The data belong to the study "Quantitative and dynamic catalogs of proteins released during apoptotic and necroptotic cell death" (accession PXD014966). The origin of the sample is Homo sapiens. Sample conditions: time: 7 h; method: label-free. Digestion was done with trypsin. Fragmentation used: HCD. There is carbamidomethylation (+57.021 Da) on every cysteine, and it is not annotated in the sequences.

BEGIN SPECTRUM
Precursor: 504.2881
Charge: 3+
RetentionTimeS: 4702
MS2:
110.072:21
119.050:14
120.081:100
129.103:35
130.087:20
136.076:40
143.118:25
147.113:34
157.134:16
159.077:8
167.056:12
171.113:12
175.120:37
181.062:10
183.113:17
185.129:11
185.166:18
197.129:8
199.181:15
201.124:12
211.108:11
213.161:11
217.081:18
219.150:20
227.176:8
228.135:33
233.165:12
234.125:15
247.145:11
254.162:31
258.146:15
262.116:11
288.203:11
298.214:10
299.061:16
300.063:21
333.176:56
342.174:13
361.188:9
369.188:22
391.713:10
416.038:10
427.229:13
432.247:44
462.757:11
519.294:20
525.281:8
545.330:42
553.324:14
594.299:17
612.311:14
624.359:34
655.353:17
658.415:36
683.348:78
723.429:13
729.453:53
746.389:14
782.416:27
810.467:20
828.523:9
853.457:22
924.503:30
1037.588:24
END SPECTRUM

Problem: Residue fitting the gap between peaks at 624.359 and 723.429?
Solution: Subtraction gives 99.070, which matches the residue mass of valine (V) (99.068).

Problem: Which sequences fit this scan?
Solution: INFVLNSVAHLQR
Probability: 99%

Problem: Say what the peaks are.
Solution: imm F 120.08, y1 175.12, y5 624.36, b2 228.14, y8 924.50, y9 1037.59, imm H 110.07, y7 810.47, y9(2+) 519.29, internal-SVA 258.15, y4 553.32, y6 723.43, b2-NH3 211.11, y8(2+) 462.76, internal-NFV 361.19